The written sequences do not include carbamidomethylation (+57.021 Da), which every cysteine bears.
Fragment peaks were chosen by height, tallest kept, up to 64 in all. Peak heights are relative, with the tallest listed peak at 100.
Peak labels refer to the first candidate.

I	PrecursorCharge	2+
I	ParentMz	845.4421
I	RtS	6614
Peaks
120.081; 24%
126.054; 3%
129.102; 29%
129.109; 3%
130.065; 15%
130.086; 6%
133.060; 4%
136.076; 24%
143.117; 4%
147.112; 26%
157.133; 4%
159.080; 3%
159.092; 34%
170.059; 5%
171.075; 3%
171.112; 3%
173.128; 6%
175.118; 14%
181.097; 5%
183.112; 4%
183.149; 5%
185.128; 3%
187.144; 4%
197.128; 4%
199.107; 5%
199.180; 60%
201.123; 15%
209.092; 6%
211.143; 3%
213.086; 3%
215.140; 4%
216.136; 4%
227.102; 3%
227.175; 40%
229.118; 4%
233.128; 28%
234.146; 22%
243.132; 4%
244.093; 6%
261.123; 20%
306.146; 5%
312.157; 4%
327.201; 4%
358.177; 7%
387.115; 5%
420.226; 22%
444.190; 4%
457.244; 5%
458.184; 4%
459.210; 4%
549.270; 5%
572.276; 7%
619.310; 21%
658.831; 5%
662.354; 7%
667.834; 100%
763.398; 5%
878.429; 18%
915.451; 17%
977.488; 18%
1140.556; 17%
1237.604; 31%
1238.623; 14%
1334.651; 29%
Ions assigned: 147.11 -> y1, 234.15 -> y2, 420.23 -> y3, 549.27 -> y4, 662.35 -> y5, 763.40 -> y6, 878.43 -> y7, 977.49 -> y8, 1140.56 -> y9, 1237.60 -> y10, 619.31 -> y10²⁺, 1334.65 -> y11, 667.83 -> y11²⁺, 227.18 -> b2, 129.10 -> y1-H2O, 130.09 -> y1-NH3, 216.14 -> y2-H2O, 658.83 -> y11-H2O²⁺, 199.18 -> a2, 187.14 -> int. TL-CO, 197.13 -> int. TL-H2O, 199.11 -> int. EP-CO, 209.09 -> int. EP-H2O, 215.14 -> int. TL, 227.10 -> int. EP, 233.13 -> int. PY-CO, 243.13 -> int. LE, 261.12 -> int. PY, 358.18 -> int. PPY, 457.24 -> int. PPYV, 459.21 -> int. DTLE, 136.08 -> imm Y, 159.09 -> imm W
Likeliest peptide: LLEPPYVDTLEWSK (prob. 0.99)
Matched intensity: 75%; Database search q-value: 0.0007; Measured neutral mass: 1688.870 Da

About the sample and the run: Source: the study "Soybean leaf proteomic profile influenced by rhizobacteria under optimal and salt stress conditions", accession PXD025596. Derived from Glycine max. Conditions of this sample: material: leaf; setting: growth chamber, vermiculite; time: 28 days after planting. Protein cleavage by trypsin. Source instrument: Q Exactive HF.